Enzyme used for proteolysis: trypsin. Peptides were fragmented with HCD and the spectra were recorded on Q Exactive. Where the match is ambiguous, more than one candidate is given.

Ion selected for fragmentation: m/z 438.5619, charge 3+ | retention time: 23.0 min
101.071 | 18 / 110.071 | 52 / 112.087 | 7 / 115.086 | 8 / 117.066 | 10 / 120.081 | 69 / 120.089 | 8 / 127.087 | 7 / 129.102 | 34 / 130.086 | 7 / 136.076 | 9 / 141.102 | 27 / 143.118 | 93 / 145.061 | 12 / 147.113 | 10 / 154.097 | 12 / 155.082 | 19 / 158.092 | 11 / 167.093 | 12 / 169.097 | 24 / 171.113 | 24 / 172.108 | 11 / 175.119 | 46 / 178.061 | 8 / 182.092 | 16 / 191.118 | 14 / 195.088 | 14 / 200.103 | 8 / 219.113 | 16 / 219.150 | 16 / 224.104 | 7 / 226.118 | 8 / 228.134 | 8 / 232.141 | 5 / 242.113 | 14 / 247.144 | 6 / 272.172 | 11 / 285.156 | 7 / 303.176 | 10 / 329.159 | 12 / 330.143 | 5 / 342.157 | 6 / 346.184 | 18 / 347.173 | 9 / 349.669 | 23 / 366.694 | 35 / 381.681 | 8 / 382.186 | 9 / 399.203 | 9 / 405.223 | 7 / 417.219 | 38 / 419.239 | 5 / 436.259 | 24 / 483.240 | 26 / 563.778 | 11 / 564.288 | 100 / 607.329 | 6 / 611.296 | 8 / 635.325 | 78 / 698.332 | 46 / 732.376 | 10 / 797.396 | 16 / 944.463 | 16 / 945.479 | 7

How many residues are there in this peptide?
Its length is 12 residues.

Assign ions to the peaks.
175.119 y1 +R | 346.184 y3 +GN | 483.240 y4 +H | 611.296 y5 +Q | 698.332 y6 +S | 349.669 y6++ | 797.396 y7 +V | 399.203 y7++ | 944.463 y8 +F | 171.113 b2 +AV | 158.092 y1-NH3 | 329.159 y3-NH3 | 563.778 y10-NH3++ | 143.118 a2 | 347.173 int(QAF) | 101.071 Q immonium | 110.071 H immonium | 112.087 R-NH3 immonium | 120.081 F immonium

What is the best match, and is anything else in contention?
1) AVQAFVSQHGNR (99%)

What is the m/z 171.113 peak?
m/z 171.113: b2, the first 2 residues (AV), charge 1+.

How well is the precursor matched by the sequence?
Using the theoretical m/z of 438.5618, one obtains an error of +0.2 ppm.

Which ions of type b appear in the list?
b2.

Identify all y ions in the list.
y1, y3, y4, y5, y6, y7 and y8.